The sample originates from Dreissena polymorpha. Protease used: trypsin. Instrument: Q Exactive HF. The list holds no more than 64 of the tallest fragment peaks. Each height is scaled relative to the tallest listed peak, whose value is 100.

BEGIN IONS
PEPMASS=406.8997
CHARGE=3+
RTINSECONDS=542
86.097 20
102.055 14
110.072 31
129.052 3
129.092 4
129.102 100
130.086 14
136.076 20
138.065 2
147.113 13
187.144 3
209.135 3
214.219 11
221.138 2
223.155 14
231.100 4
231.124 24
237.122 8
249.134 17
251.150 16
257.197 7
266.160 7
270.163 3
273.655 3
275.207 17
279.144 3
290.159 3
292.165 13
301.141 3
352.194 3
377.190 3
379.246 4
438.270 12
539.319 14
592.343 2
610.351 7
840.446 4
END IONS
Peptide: KHLTEATYKK (99%)
Mods: none | Monoisotopic mass: 1217.6768 Da | Intensity explained: 82% | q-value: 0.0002 | Protein: Arginine kinase (DPMN_045310, A0A9D4I1A3) | Location: 76-85 | Organism: Dreissena polymorpha
Assigned peaks: {"y1-H2O": 129.10, "immonium H": 110.07, "immonium Y": 136.08, "immonium L/I": 86.10, "y2": 275.21, "b2-NH3": 249.13, "internal-HL": 251.15, "y1-NH3": 130.09, "immonium E": 102.06, "internal-HL-CO": 223.16, "y4": 539.32, "internal-YK": 292.17, "y1": 147.11, "y3": 438.27, "b2": 266.16, "y5": 610.35, "y2-H2O": 257.20, "b3": 379.25, "y7": 840.45, "y4++": 270.16, "internal-HLT": 352.19, "y5-H2O": 592.34}